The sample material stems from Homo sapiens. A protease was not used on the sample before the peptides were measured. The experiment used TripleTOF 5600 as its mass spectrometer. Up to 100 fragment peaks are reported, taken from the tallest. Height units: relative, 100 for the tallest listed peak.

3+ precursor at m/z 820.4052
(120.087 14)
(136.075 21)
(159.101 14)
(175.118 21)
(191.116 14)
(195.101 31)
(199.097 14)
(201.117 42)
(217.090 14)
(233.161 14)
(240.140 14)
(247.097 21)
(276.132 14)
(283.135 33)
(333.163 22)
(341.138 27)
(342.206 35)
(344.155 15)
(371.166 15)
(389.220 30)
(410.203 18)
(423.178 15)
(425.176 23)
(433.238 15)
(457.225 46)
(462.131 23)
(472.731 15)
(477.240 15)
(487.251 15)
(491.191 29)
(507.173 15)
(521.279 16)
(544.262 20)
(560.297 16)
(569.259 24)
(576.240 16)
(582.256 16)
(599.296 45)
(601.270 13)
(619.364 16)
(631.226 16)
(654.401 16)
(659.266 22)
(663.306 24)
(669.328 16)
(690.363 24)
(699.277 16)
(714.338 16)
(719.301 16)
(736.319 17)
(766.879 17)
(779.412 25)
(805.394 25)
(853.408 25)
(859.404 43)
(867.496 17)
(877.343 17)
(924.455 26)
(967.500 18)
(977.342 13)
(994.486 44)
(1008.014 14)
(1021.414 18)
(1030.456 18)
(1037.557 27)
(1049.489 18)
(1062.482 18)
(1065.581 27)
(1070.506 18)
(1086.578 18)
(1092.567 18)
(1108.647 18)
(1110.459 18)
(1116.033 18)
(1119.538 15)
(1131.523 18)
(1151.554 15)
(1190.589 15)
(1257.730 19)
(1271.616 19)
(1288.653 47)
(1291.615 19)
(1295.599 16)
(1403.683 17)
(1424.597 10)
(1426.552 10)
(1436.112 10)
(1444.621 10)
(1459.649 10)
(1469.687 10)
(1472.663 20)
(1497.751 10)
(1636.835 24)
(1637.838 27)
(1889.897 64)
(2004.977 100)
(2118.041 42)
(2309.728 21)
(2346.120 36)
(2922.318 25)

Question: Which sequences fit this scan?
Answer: IDILDTAGQEDYAAIRDNYFR
Confidence in the match: firm, 99%
Other possibilities: none close

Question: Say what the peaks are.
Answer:
- y1+ +R, 175.118
- y4+ +NYF, 599.296
- y5+ +D, 714.338
- y10+, 1288.653
- y11+ +D, 1403.683
- y12++ +E, 766.879
- y14++ +GQ, 859.404
- y16+ +TA, 1889.897
- y17+ +D, 2004.977
- y18+ +L, 2118.041
- y19++ +I, 1116.033
- y20+ +D, 2346.120
- b3+ +IDI, 342.206
- y4-NH3+, 582.256
- y6-NH3+, 853.408
- y8-NH3+, 1037.557
- y10-NH3+, 1271.616
- b14-NH3+, 1459.649
- immonium Y, 136.075

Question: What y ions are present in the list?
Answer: y1, y4, y5, y10, y11, y12, y14, y16, y17, y18, y19 and y20.

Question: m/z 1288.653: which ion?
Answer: You are looking at y10+ at m/z 1288.653, which corresponds to the last 10 residues (YAAIRDNYFR), charge 1+.